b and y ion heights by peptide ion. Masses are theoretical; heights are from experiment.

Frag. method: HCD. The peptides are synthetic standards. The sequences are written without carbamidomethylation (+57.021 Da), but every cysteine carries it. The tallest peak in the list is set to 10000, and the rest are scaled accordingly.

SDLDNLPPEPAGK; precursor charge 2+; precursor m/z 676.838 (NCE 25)
147.113 : 200 [y1]
203.066 : 600 [b2]
316.150 : 200 [b3]
372.224 : 1200 [y4]
431.177 : 400 [b4]
545.220 : 600 [b5]
598.320 : 400 [y6]
658.304 : 2100 [b6]
695.372 : 10000 [y7]
808.456 : 500 [y8]
922.499 : 500 [y9]
981.452 : 300 [b9]
1037.526 : 700 [y10]

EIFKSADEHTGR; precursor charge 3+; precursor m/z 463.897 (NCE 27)
175.119 : 3000 [y1]
232.140 : 1400 [y2]
235.627 : 2300 [y4^2]
243.134 : 1801 [b2]
300.148 : 4099 [y5^2]
333.188 : 5200 [y3]
357.662 : 700 [y6^2]
393.180 : 1100 [y7^2]
436.696 : 6499 [y8^2]
470.247 : 1700 [y4]
500.744 : 5698 [y9^2]
529.251 : 700 [b9^2]
574.278 : 10000 [y10^2]
599.290 : 1000 [y5]
714.317 : 800 [y6]
785.354 : 1000 [y7]
791.393 : 1600 [b7]
872.386 : 4700 [y8]

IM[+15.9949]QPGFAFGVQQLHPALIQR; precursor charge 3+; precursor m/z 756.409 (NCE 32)
175.119 : 1100 [y1]
261.127 : 4900 [b2]
303.178 : 700 [y2]
349.221 : 200 [y6^2]
389.185 : 1899 [b3]
416.262 : 600 [y3]
417.751 : 400 [y7^2]
529.346 : 500 [y4]
600.383 : 400 [y5]
602.352 : 400 [y10^2]
651.886 : 300 [y11^2]
680.396 : 1700 [y12^2]
697.436 : 10000 [y6]
753.931 : 2500 [y13^2]
789.449 : 2100 [y14^2]
834.494 : 4900 [y7]
862.983 : 600 [y15^2]
891.494 : 1000 [y16^2]
940.021 : 6602 [y17^2]
947.578 : 1801 [y8]
1075.637 : 1500 [y9]
1203.696 : 2100 [y10]
1302.764 : 600 [y11]
1359.786 : 1700 [y12]
1506.854 : 800 [y13]
1577.891 : 400 [y14]